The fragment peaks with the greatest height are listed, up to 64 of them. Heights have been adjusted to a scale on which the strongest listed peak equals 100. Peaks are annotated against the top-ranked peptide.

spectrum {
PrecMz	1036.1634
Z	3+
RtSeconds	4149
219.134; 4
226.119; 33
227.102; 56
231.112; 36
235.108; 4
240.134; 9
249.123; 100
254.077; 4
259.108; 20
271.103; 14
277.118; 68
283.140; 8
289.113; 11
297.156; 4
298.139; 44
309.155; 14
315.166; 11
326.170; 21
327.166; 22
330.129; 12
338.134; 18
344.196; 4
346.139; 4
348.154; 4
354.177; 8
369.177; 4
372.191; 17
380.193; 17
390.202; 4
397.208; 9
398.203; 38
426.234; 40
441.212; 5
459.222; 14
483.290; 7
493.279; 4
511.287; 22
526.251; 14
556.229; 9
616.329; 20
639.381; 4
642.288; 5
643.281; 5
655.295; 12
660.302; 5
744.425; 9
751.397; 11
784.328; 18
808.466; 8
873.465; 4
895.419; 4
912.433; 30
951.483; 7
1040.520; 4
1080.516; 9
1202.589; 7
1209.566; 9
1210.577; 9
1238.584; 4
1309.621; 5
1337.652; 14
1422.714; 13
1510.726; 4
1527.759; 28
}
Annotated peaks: 219.134 (y2 +IS); 616.329 (y6); 744.425 (y7 +K); 873.465 (y8 +E); 1202.589 (y11 +AEE); 1527.759 (y14 +PEV); 277.118 (b2 +EF); 390.202 (b3 +L); 1510.726 (y14-NH3); 259.108 (b2-H2O); 372.191 (b3-H2O); 459.222 (b4-H2O); 660.302 (b6-H2O); 249.123 (a2); 271.103 (int(SNS-H2O)); 289.113 (int(SNS)); 297.156 (int(LSN-H2O)); 298.139 (int(PEA)); 309.155 (int(PQT-H2O)); 315.166 (int(LSN)); 326.170 (int(PEV)); 327.166 (int(PQT)); 330.129 (int(AEE)); 348.154 (int(FAE)); 397.208 (int(PEVA)); 398.203 (int(PQTA)); 426.234 (int(PEAK)); 511.287 (int(PQTAI)); 526.251 (int(PEVAE)); 655.295 (int(PEVAEE))
Best candidate: EFLSNSFAEEPEAKPEVAEEEKPQTAIS
Posterior probability: 90%
Elemental formula: C136H208N32O51 | Theoretical neutral mass: 3105.4666 Da | Error: +0.6 ppm | Share of listed intensity explained: 61% | Cleavages seen: 8 of 27 | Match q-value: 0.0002 | Species: Saccharomyces cerevisiae | Neutral mass: 3105.468 Da | Cleavage: one end was not made by the enzyme | Order not shown by the fragments: E1-F2, S4-K14, P15-V17, A18-E20, P23-A26, I27-S28

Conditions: Derived from Saccharomyces cerevisiae. Sample conditions: medium: YPD. Digest: trypsin. The instrument used was Q Exactive HF.